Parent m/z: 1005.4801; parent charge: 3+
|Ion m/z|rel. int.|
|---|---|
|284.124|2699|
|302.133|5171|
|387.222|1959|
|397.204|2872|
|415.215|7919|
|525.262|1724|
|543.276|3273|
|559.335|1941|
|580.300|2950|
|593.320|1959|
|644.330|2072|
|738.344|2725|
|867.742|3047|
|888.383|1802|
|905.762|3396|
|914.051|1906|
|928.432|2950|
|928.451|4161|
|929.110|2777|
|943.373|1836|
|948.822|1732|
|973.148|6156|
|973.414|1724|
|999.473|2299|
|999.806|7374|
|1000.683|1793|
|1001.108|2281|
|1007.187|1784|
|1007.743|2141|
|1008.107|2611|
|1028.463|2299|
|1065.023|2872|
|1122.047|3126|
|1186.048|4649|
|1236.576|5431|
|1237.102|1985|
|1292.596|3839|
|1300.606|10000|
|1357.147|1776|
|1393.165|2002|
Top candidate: ETAIQTEDSAISES(ph)PEEPLPNLKPKPN (75%) / ETAIQTEDSAIS(ph)ESPEEPLPNLKPKPN (10%)
From protein: Cordon-bleu protein-like 1 (COBLL1, Q53SF7) | Position in protein: 775-801 | Neutral mass: 3013.418 Da
Fragment assignments (first sequence): 559.335 = y10++, 928.451 = y16++, 1186.048 = y21++, 1236.576 = y22++, 1300.606 = y23++, 1357.147 = y24++, 302.133 = b3, 415.215 = b4, 543.276 = b5, 644.330 = b6, 888.383 = b8, 1393.165 = b25++, 284.124 = b3-H2O, 397.204 = b4-H2O, 525.262 = b5-H2O, 1028.463 = b10-H2O, 387.222 = a4, 999.473 = prec-H2O+++, 999.806 = prec-NH3+++

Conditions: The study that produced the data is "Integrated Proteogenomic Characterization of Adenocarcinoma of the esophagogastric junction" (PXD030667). This sample is of Homo sapiens origin. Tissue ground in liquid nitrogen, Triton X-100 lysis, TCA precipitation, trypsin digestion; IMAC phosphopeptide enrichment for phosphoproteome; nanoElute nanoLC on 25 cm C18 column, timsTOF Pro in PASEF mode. Protein cleavage by trypsin.